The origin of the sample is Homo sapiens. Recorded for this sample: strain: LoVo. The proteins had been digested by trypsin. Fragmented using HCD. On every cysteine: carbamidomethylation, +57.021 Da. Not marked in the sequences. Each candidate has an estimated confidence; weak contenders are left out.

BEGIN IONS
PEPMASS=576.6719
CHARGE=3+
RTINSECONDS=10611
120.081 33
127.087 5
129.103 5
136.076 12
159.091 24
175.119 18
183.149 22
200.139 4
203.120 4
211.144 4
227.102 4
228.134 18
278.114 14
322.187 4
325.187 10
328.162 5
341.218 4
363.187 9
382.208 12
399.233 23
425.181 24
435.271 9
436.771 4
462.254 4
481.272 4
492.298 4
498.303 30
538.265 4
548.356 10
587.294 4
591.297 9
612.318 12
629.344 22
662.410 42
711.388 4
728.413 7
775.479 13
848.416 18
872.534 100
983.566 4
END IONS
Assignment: [Carbamyl]-VQKVMVQPINLIFR [confident, 99%]
Molecular formula: C79H134N22O19S
Monoisotopic mass: 1726.9916 Da
Precursor mass error: +1.3 ppm
Explained intensity: 66%
Cleavages seen: 10 of 13
Protein's organism: Homo sapiens
Measured neutral mass: 1726.994 Da
Order taken from the database: V1-K3, I9-N10
Peak assignments: 872.534 is y7, 120.081 is imm. F, 498.303 is b4, 399.233 is b3, 629.344 is b5, 183.149 is int PI-CO, 228.134 is int VQ, 175.119 is y1, 775.479 is y6, 382.208 is b3-NH3, 612.318 is b5-NH3, 325.187 is int VQP, 548.356 is y4, 435.271 is y3, 728.413 is b6, 341.218 is int INL, 322.187 is y2, 200.139 is int VQ-CO, 211.144 is int PI, 436.771 is y7^2+, 711.388 is b6-NH3, 481.272 is b4-NH3, 983.566 is y8-NH3